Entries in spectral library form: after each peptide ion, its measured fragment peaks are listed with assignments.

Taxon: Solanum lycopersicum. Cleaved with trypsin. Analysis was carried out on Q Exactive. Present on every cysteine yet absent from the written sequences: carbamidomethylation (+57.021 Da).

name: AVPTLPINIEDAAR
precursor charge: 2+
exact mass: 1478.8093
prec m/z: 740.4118
# mass/charge, I(rel), assignment
120.081, 2.9, 
136.076, 5.9, 
143.118, 7.0, a2
171.113, 8.6, b2
175.118, 3.1, y1
181.097, 28.5, int(PT-H2O)
181.113, 1.1, 
183.149, 4.5, int(LP-CO)
199.108, 14.7, int(PT)
211.143, 3.5, int(LP)
228.134, 3.3, int(IN)
237.123, 2.0, 
249.160, 1.0, 
265.118, 1.1, 
266.186, 1.0, 
268.166, 1.0, b3
284.196, 2.4, 
294.181, 17.7, int(PTL-H2O)
312.192, 5.1, int(PTL)
317.193, 5.9, y3
351.203, 1.2, b4-H2O
365.219, 2.0, 
383.230, 4.3, 
432.219, 1.2, y4
458.262, 3.2, 
464.286, 2.5, b5-H2O
499.767, 11.8, y9++
556.311, 6.5, y10++
561.260, 4.0, y5
655.357, 5.7, y12++
674.348, 3.4, y6
730.358, 1.9, 
771.360, 2.0, y7-NH3
788.389, 9.3, y7
831.400, 1.1, 
901.480, 4.6, y8
980.513, 1.0, y9-H2O
981.498, 2.0, y9-NH3
998.526, 100.0, y9
1007.559, 1.8, 
1017.479, 2.3, 
1111.611, 9.9, y10
1212.659, 7.8, y11
1222.644, 2.4, 
1309.713, 8.8, y12
//
P(correct): 99%

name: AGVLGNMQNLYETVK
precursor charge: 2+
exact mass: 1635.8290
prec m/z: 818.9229
# mass/charge, I(rel), assignment
120.081, 54.9, 
129.102, 29.9, y1-H2O
130.086, 12.8, y1-NH3
136.076, 72.0, imm Y
147.113, 34.2, y1
159.092, 31.0, 
169.134, 8.6, 
171.112, 13.9, int(LG)
175.119, 13.5, 
183.113, 9.6, 
185.128, 8.1, 
187.145, 9.0, 
197.128, 9.8, 
216.097, 7.8, 
225.975, 12.7, 
228.134, 72.6, b3
243.135, 8.4, 
249.160, 31.1, int(LY-CO)
277.156, 8.4, int(LY)
285.157, 14.6, int(LGN)
313.224, 9.4, 
347.231, 7.9, y3
639.331, 26.9, y5
677.868, 100.0, 
728.342, 11.4, 
753.884, 10.6, 
866.462, 14.0, y7
924.966, 13.2, 
948.459, 12.4, 
977.505, 11.3, y8-NH3
994.519, 39.6, y8
1016.559, 14.6, 
1125.561, 24.9, y9
1239.621, 14.5, 
1257.676, 14.1, 
1296.635, 75.5, y11
1354.706, 12.4, 
//
P(correct): 99%

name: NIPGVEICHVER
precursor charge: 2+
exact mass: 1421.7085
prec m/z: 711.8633
# mass/charge, I(rel), assignment
110.072, 5.3, imm H
129.102, 15.1, 
136.076, 19.9, 
147.113, 6.0, 
155.082, 24.1, int(PG)
155.118, 7.3, 
173.092, 7.2, 
175.119, 17.0, y1
183.113, 14.2, 
200.140, 70.3, a2
215.140, 5.7, int(EI-CO)
225.793, 3.6, 
226.154, 3.3, 
228.135, 12.3, b2
243.135, 3.4, int(EI)
254.150, 16.7, int(PGV)
334.195, 3.5, 
383.193, 17.8, int(PGVE)
397.206, 3.6, 
540.287, 5.6, y4
549.771, 13.2, y9++
596.314, 4.4, 
598.299, 97.5, y10++
598.391, 5.2, 
646.349, 6.1, 
700.320, 23.3, y5
795.455, 4.5, 
809.423, 4.4, 
813.404, 20.9, y6
866.436, 12.7, 
942.448, 31.3, y7
981.474, 12.9, 
1021.475, 4.7, 
1041.522, 4.6, y8
1098.544, 23.3, y9
1195.591, 100.0, y10
//
P(correct): 99%

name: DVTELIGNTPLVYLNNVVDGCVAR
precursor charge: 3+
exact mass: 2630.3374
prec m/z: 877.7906
# mass/charge, I(rel), assignment
120.081, 52.3, 
124.039, 8.6, 
129.102, 24.3, 
136.076, 46.7, imm Y
147.102, 8.3, 
147.112, 18.5, 
159.091, 20.3, 
169.134, 9.2, 
175.119, 33.2, y1
183.149, 32.4, int(PL-CO)
187.108, 24.7, a2
199.180, 19.3, int(LI-CO)
200.103, 19.9, 
201.124, 11.8, int(VT)
205.065, 20.9, 
211.145, 41.5, int(PL)
215.103, 20.7, b2
227.176, 8.8, int(LI)
228.135, 28.8, int(LN)
229.096, 7.9, 
231.098, 23.1, int(TE)
242.151, 9.5, 
243.134, 8.0, int(EL)
298.144, 16.0, b3-H2O
299.172, 18.9, 
310.213, 9.3, int(PLV)
340.188, 24.0, 
344.184, 9.9, int(TEL)
427.184, 25.4, b4-H2O
439.252, 9.0, 
445.195, 36.4, b4
510.254, 8.6, 
530.281, 10.7, a5
558.278, 34.5, b5
562.277, 59.6, y5
568.352, 8.3, 
677.305, 36.6, y6
728.364, 9.3, 
767.414, 9.5, 
776.372, 100.0, y7
875.446, 12.4, y8
989.491, 35.5, y9
997.503, 36.5, 
998.509, 41.5, 
1052.543, 8.7, 
1086.507, 11.6, y10-NH3
1103.522, 44.7, y10
1110.585, 8.9, 
1111.602, 49.2, 
1112.575, 15.6, 
1199.582, 9.0, y11-NH3
1209.660, 11.7, 
1210.673, 22.5, 
1216.604, 19.8, y11
1217.617, 22.1, y11 iso1
1301.694, 8.8, 
1339.698, 30.1, 
1340.723, 9.1, 
1341.711, 9.2, 
1362.645, 10.4, y12-NH3
1379.673, 28.2, y12
1478.712, 9.4, 
1549.842, 10.7, 
1689.914, 9.5, 
//
P(correct): 99%

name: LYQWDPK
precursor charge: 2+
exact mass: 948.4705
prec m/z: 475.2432
# mass/charge, I(rel), assignment
110.072, 3.8, 
120.081, 4.1, 
127.087, 2.6, 
129.102, 20.8, y1-H2O
130.065, 7.5, 
130.086, 8.3, y1-NH3
136.076, 72.8, imm Y
138.055, 18.0, 
141.102, 2.8, 
147.113, 20.1, y1
155.081, 8.6, 
155.118, 4.9, 
159.091, 2.2, imm W
175.119, 5.9, 
181.097, 4.3, 
183.113, 4.2, 
187.144, 1.4, 
197.128, 1.1, 
200.139, 13.4, 
202.053, 4.2, 
219.080, 3.5, 
219.115, 1.2, 
223.108, 3.2, 
226.155, 15.7, y2-H2O
228.134, 1.2, 
229.118, 4.2, 
244.165, 100.0, y2
249.160, 42.3, a2
254.150, 2.0, 
260.197, 3.8, 
269.141, 2.1, 
270.125, 2.4, 
275.103, 2.7, 
277.154, 6.1, b2
286.140, 2.4, 
287.150, 1.1, int(QW-CO)
292.129, 15.0, int(YQ)
297.134, 2.6, 
298.119, 6.4, 
315.145, 2.7, int(QW)
358.162, 4.4, 
359.194, 4.2, y3
372.178, 1.1, 
383.194, 2.5, 
405.215, 2.6, b3
412.161, 17.1, 
413.145, 5.3, 
430.172, 9.6, int(QWD)
442.759, 3.3, 
512.237, 1.1, 
540.291, 2.9, 
545.271, 7.5, y4
551.331, 2.4, 
576.207, 1.2, 
593.237, 4.8, int(YQWD)
631.367, 3.2, 
655.318, 7.3, y5-H2O
656.307, 8.3, y5-NH3
673.331, 12.1, y5
700.318, 4.1, 
730.435, 6.2, 
813.407, 3.7, 
836.391, 12.5, y6
942.455, 4.2, 
//
P(correct): 99%